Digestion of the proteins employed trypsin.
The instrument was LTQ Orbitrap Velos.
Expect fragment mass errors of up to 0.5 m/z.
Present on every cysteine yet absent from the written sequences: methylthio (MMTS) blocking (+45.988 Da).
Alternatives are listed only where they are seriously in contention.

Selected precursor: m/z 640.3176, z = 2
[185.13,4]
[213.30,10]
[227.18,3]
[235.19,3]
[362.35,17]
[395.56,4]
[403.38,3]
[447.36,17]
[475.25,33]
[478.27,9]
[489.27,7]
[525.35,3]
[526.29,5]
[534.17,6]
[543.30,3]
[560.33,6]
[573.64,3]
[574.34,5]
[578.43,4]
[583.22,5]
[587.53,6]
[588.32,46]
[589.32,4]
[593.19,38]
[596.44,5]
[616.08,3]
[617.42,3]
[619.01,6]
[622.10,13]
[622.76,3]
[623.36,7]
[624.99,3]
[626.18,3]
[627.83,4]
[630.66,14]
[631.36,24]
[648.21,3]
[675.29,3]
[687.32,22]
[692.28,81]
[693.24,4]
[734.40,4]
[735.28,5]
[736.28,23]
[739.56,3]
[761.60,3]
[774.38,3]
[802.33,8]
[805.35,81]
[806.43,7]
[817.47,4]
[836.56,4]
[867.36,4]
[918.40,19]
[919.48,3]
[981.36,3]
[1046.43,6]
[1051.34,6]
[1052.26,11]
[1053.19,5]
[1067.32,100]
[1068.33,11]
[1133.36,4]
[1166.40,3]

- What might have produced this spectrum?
  LVCIIVDDESK (0.99)

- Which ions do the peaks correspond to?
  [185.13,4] [a2]
[213.30,10] [b2]
[227.18,3] [?]
[235.19,3] [?]
[362.35,17] [?]
[395.56,4] [?]
[403.38,3] [?]
[447.36,17] [?]
[475.25,33] [b4]
[478.27,9] [y4]
[489.27,7] [?]
[525.35,3] [?]
[526.29,5] [?]
[534.17,6] [y9^2]
[543.30,3] [?]
[560.33,6] [a5]
[573.64,3] [?]
[574.34,5] [?]
[578.43,4] [?]
[583.22,5] [?]
[587.53,6] [?]
[588.32,46] [b5]
[589.32,4] [b5 13C]
[593.19,38] [y5]
[596.44,5] [?]
[616.08,3] [?]
[617.42,3] [?]
[619.01,6] [?]
[622.10,13] [?]
[622.76,3] [?]
[623.36,7] [?]
[624.99,3] [?]
[626.18,3] [?]
[627.83,4] [?]
[630.66,14] [?]
[631.36,24] [prec-H2O^2]
[648.21,3] [?]
[675.29,3] [y6-NH3]
[687.32,22] [b6]
[692.28,81] [y6]
[693.24,4] [y6 13C]
[734.40,4] [?]
[735.28,5] [?]
[736.28,23] [?]
[739.56,3] [?]
[761.60,3] [?]
[774.38,3] [a7]
[802.33,8] [b7]
[805.35,81] [y7]
[806.43,7] [y7 13C]
[817.47,4] [?]
[836.56,4] [?]
[867.36,4] [?]
[918.40,19] [y8]
[919.48,3] [y8 13C]
[981.36,3] [?]
[1046.43,6] [b9]
[1051.34,6] [?]
[1052.26,11] [?]
[1053.19,5] [?]
[1067.32,100] [y9]
[1068.33,11] [y9 13C]
[1133.36,4] [b10]
[1166.40,3] [y10]

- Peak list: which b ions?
  b2, b4, b5, b6, b7, b9 and b10.

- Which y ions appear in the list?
  y4, y5, y6, y7, y8, y9 and y10.

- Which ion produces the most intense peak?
  m/z 1067.32 corresponds to y9, i.e. the last 9 residues (CIIVDDESK), charge 1+.

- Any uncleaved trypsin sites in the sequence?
  Zero.